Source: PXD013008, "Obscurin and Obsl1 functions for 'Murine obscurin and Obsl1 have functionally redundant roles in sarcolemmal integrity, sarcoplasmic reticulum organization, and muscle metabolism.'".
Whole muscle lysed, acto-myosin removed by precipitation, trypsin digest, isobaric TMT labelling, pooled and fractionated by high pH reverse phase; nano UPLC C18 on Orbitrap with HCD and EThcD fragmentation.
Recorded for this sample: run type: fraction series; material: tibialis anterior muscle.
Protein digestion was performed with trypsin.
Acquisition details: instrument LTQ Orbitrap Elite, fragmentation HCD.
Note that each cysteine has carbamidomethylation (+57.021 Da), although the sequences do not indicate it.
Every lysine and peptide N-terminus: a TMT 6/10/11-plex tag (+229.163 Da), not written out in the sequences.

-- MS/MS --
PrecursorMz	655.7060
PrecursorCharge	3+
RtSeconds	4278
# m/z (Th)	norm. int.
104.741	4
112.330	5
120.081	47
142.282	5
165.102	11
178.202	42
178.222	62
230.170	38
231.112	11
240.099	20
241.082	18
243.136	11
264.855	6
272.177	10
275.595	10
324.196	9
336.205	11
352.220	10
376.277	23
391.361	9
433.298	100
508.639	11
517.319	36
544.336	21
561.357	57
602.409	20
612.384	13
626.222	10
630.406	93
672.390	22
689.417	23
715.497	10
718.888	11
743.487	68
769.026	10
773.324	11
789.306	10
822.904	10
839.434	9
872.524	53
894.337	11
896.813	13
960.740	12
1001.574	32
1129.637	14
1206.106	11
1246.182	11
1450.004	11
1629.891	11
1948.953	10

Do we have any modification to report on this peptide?
No, there is none to report.

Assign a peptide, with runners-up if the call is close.
ISSLLEEQFQQGK
Confidence in the match: 99%

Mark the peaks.
m/z 376.277: y1 +K
m/z 433.298: y2 +G
m/z 561.357: y3 +Q
m/z 689.417: y4 +Q
m/z 517.319: b3 +ISS
m/z 630.406: b4 +L
m/z 743.487: b5 +L
m/z 872.524: b6 +E
m/z 1001.574: b7 +E
m/z 1129.637: b8 +Q
m/z 672.390: y4-NH3
m/z 602.409: a4
m/z 715.497: a5
m/z 243.136: internal LE
m/z 120.081: immonium F
m/z 230.170: tag ion

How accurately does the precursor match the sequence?
Calculated m/z: 655.7068; error: -1.2 ppm.

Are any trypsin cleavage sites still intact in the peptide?
None were missed.